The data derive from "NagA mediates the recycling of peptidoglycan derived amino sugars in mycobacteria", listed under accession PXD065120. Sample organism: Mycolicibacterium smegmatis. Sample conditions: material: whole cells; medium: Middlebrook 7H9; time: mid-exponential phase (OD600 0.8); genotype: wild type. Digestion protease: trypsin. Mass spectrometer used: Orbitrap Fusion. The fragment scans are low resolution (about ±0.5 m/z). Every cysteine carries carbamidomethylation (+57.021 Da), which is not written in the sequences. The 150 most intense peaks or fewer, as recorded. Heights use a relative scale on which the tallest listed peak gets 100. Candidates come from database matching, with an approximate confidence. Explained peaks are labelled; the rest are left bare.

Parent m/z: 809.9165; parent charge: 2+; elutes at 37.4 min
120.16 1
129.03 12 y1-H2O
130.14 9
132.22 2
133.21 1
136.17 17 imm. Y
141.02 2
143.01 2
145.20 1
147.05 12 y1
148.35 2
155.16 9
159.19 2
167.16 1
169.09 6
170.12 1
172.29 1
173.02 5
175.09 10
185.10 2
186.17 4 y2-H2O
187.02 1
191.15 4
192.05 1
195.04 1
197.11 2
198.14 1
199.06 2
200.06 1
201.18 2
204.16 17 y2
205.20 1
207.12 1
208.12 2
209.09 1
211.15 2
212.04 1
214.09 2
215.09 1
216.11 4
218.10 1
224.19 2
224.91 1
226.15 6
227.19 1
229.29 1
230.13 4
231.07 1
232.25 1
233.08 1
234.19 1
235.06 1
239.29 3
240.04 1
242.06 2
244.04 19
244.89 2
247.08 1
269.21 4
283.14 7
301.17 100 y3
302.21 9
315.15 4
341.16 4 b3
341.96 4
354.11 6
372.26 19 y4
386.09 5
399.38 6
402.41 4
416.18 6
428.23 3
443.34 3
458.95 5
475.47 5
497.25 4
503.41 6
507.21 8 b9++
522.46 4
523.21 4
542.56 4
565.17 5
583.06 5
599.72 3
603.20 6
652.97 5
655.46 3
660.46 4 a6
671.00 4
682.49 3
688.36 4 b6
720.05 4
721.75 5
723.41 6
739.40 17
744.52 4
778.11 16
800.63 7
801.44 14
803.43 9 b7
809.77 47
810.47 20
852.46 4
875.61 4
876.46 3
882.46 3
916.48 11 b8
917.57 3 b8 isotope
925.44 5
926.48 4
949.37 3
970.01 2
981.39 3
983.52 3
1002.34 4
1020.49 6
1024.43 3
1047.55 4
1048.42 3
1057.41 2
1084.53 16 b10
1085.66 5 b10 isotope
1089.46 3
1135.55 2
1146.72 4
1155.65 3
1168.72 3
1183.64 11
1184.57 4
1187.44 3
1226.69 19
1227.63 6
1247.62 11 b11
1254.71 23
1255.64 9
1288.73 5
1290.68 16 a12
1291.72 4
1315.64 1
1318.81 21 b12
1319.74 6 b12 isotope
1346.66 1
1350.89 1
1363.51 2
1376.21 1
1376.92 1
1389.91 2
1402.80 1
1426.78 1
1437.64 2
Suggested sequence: LRAEM(ox)ADLPAYAPGK
How sure: very strong, 99%
PTMs: oxidation on M5; Elemental formula: C71H115N19O22S; Calculated mass: 1617.8185 Da; Error: -0.0 ppm; Intensity explained: 34%; Backbone bonds with an ion: 10 of 14; Taxon: Mycolicibacterium smegmatis